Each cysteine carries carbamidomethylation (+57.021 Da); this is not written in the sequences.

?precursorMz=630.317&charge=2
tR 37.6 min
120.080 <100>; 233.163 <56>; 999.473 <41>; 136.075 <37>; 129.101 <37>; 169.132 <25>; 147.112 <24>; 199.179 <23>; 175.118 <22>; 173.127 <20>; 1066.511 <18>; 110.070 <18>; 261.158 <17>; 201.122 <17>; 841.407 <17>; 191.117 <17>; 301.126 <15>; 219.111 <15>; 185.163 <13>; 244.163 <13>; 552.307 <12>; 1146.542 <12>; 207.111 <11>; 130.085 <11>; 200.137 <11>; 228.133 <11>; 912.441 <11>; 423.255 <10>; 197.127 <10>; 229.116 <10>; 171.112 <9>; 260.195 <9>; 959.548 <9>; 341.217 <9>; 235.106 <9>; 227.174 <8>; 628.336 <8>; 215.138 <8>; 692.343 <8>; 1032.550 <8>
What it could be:
1. IFSAGMTEYLK - almost certain, 99%
Formula: C58H90N12O17S
Explained intensity: 54%
Observed mass: 1258.619 Da
Residues the ladder does not order: G5-E8
Ion assignments:
147.112 y1
260.195 y2
423.255 y3
841.407 y7
912.441 y8
999.473 y9
1146.542 y10
261.158 b2
129.101 y1-H2O
130.085 y1-NH3
233.163 a2
207.111 internal FS-CO
235.106 internal FS
120.080 imm F
136.075 imm Y

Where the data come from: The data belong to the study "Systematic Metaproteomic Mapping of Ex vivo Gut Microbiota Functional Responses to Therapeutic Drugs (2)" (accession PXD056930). The peptides come from proteins digested with trypsin. These are HCD spectra acquired on Orbitrap Exploris 480.